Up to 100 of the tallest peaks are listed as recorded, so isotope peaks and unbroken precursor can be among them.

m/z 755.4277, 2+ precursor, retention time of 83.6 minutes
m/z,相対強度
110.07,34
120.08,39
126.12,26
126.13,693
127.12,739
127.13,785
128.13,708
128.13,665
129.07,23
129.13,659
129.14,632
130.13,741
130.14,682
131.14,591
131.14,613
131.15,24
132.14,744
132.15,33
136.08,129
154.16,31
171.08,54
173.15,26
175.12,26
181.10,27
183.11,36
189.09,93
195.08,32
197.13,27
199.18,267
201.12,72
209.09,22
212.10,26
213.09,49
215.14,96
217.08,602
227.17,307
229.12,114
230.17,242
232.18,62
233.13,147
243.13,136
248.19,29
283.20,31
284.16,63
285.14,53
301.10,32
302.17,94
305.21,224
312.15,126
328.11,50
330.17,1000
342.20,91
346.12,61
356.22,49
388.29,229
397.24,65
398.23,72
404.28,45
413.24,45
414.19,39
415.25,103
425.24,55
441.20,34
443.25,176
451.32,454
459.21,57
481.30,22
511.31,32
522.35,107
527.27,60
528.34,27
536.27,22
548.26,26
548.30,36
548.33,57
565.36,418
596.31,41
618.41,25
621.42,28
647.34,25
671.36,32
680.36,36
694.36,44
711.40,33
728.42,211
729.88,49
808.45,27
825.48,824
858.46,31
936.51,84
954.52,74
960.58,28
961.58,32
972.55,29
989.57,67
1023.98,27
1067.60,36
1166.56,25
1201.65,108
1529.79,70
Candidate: TDLLLEPYNK[TMTpro] (almost certain)
PTMs: a TMTpro tag on K10 | Formula: C63[13C]7H113N13[15N]2O21 | Precursor error: -0.2 ppm | Intensity explained: 83% | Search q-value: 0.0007 | From protein: Myosin-9 (Myh9, Q8VDD5) | Location: 290-299 | Organism: Mus musculus | Measured neutral mass: 1508.841 Da | Order not shown by the fragments: T1-D2
Fragment assignments:
b3 330.17
y4 825.48
reporter ion 127.13
reporter ion 132.14
reporter ion 130.13
reporter ion 127.12
reporter ion 128.13
reporter ion 126.13
reporter ion 130.14
reporter ion 128.13
reporter ion 129.13
reporter ion 129.14
reporter ion 131.14
b2 217.08
reporter ion 131.14
y1 451.32
y2 565.36
int. LL 227.17
int. LL-CO 199.18
intact tag 305.21
y3 728.42
b4 443.25
int. LE 243.13
immonium Y 136.08
b3-H2O 312.15
int. DL 229.12
a4 415.25
int. LE-CO 215.14
a3 302.17
a2 189.09
int. DLL 342.20
y5-H2O 936.51
y5 954.52
int. DL-CO 201.12
y2-NH3 548.33
b4-H2O 425.24
int. LLE 356.22
y6 1067.60
y3-NH3 711.40
reporter ion 132.15
y4-NH3 808.45
reporter ion 126.12
reporter ion 131.15

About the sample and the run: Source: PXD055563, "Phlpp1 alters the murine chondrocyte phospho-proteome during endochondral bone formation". Origin (species): Mus musculus. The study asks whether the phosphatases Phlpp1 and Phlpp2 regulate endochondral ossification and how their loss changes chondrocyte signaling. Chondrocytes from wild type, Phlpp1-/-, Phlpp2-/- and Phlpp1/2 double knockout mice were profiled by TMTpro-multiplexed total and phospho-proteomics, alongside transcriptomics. Experimental condition: material: chondrocytes; extract: total protein (unenriched); fraction: 09. The peptides result from digestion with trypsin. Acquisition instrument: Orbitrap Fusion Lumos.